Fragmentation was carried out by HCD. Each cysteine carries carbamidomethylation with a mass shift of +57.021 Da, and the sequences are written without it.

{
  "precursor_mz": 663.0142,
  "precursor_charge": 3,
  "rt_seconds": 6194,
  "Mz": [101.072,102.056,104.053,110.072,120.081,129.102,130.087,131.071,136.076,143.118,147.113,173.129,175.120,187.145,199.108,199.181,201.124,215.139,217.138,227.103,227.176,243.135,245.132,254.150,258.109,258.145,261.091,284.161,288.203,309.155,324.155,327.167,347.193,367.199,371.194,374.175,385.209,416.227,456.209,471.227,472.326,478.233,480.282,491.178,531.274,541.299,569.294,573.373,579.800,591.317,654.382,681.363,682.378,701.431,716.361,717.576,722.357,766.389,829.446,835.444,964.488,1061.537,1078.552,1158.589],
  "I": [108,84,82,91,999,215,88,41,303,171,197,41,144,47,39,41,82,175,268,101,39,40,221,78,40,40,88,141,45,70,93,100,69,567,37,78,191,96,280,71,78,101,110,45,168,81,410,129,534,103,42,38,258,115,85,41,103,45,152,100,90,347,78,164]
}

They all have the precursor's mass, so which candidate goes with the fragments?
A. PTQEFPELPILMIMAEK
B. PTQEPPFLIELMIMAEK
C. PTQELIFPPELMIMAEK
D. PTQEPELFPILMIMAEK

Option C: PTQELIFPPELMIMAEK.

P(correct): 99%
Fragment ions: 147.113 y1, 347.193 y3, 478.233 y4, 591.317 y5, 722.357 y6, 835.444 y7, 964.488 y8, 1061.537 y9, 531.274 y9++, 1158.589 y10, 579.800 y10++, 199.108 b2, 327.167 b3, 456.209 b4, 569.294 b5, 682.378 b6, 829.446 b7, 129.102 y1-H2O, 130.087 y1-NH3, 258.145 y2-H2O, 309.155 b3-H2O, 541.299 a5, 654.382 a6, 199.181 internal LI-CO, 215.139 internal EL-CO, 217.138 internal LM-CO, 227.103 internal PE, 227.176 internal LI, 243.135 internal EL, 245.132 internal LM, 258.109 internal QE, 324.155 internal PPE, 371.194 internal QEL, 374.175 internal ELM, 471.227 internal FPPE, 681.363 internal PPELMI, 101.072 imm. Q, 102.056 imm. E, 104.053 imm. M, 120.081 imm. F